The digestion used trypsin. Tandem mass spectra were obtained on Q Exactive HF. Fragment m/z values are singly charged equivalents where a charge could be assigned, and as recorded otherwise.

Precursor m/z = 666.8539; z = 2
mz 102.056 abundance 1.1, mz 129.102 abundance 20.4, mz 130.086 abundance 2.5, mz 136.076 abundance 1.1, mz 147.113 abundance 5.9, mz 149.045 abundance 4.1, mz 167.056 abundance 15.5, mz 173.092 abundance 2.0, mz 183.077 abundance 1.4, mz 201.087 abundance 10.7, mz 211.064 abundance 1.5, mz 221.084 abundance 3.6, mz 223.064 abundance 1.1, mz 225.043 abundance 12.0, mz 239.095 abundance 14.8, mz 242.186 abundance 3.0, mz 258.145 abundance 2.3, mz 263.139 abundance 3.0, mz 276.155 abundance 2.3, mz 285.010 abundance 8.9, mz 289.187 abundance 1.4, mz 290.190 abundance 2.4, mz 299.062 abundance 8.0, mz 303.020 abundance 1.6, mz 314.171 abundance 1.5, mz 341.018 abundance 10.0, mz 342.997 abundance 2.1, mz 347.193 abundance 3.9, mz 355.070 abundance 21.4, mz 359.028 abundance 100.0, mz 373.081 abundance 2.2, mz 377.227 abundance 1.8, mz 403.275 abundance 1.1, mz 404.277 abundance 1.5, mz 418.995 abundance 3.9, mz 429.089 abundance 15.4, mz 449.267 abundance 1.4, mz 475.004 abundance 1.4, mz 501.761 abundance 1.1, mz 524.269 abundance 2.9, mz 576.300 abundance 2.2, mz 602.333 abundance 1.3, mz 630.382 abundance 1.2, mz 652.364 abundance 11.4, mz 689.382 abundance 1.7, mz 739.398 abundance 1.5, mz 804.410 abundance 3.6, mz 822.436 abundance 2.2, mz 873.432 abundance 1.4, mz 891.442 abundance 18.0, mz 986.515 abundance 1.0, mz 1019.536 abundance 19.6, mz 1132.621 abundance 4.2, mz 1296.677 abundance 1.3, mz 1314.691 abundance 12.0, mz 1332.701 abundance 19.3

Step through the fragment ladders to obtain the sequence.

For precursor m/z 666.8539 and charge 2+: neutral mass 1331.693 Da.

For the y series, read from the C-terminus and start from water plus a proton (19.018):
y1 147.113: +128.095 = K
y2 276.155: +129.042 = E
y3 347.193: +71.038 = A
y5 576.300: +229.107 = tentatively Q + T, order unknown
y6 689.382: +113.082 = L/I
y7 804.410: +115.028 = D
y8 891.442: +87.032 = S
y9 1019.536: +128.094 = K
y10 1132.621: +113.085 = L/I
Subtracting the last y ion from MH+: 200.08 = tentatively A + E, or C + P, order unknown

Beginning at a proton (1.007), read the b ions from the N-terminus:
b2 201.087: +200.080 = tentatively A + E, or C + P, order unknown
b3 314.171: +113.084 = L/I
b? 986.515: +672.344 = an open gap
Whole peptide (MH+, less water) minus the last b ion: 328.17 = an open gap

Combined: <200.080>LKSDL<229.107>AEK. These steps give only the mass of each gap. Leu and Ile weigh the same, so both are written L.

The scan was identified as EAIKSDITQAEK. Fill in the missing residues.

Gap 200.080 -> EA (200.080)
Gap 229.107 -> TQ (229.106)
Peptide mass: 1331.693 Da (calculated).

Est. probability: 99%
Peak identities:
- 129.102: y1-H2O
- 1019.536: y9
- 1332.701: prec
- 891.442: y8
- 201.087: b2
- 147.113: y1
- 1132.621: y10
- 347.193: y3
- 804.410: y7
- 130.086: y1-NH3
- 258.145: y2-H2O
- 276.155: y2
- 576.300: y5
- 173.092: a2
- 689.382: y6
- 314.171: b3
- 739.398: b7-H2O
- 873.432: y8-H2O
- 183.077: b2-H2O
- 602.333: y11++
- 501.761: y9-NH3++
- 102.056: a1
- 986.515: b9